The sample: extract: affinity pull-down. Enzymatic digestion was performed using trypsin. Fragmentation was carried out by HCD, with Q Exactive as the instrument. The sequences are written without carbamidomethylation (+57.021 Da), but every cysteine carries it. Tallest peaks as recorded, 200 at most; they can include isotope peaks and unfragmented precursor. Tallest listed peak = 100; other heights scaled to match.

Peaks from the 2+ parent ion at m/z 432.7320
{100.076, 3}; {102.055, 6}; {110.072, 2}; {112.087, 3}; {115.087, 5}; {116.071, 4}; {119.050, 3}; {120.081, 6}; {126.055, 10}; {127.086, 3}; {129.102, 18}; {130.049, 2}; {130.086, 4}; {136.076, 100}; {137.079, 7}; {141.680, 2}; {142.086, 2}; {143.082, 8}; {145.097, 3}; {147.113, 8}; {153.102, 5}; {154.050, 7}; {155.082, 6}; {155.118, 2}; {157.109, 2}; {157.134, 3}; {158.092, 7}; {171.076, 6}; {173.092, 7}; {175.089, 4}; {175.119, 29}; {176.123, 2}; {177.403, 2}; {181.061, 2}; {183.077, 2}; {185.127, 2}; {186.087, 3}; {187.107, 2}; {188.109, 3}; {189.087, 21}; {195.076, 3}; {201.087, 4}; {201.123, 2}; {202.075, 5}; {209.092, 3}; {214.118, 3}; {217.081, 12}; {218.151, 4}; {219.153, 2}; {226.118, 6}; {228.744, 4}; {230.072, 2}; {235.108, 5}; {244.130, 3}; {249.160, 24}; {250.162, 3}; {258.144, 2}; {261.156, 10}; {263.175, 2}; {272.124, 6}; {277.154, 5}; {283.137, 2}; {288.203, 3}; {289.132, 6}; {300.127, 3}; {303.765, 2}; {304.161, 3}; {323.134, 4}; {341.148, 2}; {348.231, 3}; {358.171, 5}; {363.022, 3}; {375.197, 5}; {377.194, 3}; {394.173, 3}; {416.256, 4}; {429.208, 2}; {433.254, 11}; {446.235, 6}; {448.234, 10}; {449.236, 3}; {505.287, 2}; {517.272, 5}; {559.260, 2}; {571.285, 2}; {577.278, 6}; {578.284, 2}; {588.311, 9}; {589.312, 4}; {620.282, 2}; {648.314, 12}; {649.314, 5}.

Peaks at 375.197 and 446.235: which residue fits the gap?
It works out to 71.038, which fits alanine (A) (residue mass 71.037).

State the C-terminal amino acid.
K, that is, lysine.

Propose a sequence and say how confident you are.
YLAAANNK
Certainty: 99%

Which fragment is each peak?
- 129.102: y1-H2O
- 130.086: y1-NH3
- 136.076: Y immonium
- 137.079: Y immonium iso1
- 147.113: y1
- 214.118: int(AAA)
- 244.130: y2-NH3
- 249.160: a2
- 250.162: a2 iso1
- 261.156: y2
- 277.154: b2
- 358.171: y3-NH3
- 375.197: y3
- 429.208: y4-NH3
- 446.235: y4
- 517.272: y5
- 571.285: y6-NH3
- 588.311: y6
- 589.312: y6 iso1

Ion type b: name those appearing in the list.
b2.